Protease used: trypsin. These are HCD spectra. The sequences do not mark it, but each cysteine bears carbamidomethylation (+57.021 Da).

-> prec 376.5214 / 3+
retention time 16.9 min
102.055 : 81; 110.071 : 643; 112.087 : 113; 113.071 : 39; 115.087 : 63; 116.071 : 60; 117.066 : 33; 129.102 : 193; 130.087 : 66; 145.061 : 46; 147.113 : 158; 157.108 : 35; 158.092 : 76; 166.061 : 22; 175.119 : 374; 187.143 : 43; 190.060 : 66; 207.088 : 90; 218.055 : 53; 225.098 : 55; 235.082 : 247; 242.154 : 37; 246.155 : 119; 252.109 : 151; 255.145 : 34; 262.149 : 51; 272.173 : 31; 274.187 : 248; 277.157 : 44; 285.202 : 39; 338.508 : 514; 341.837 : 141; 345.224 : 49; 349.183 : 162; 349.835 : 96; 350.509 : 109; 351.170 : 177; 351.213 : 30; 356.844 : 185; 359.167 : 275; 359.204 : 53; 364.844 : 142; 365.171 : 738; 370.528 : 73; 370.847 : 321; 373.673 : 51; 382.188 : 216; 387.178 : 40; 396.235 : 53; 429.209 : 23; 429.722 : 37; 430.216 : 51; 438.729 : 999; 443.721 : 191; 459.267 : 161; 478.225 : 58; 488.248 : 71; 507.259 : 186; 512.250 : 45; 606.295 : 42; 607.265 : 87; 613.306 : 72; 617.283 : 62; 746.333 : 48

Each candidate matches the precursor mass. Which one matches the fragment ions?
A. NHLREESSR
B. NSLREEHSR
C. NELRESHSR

A

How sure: 0.99
Peak labels:
y7++	438.729
Imm-H	110.071
y8+++	338.508
y1	175.119
precursor-NH3+++	370.847
b2-NH3	235.082
y6++	382.188
y8++	507.259
y3	349.183
b2	252.109
Imm-R-NH3	112.087
y5	607.265
Imm-E	102.055
y1-NH3	158.092
y4	478.225
y6-NH3++	373.673
y7-NH3++	430.216
y2	262.149
y7-H2O++	429.722
y1-H2O	157.108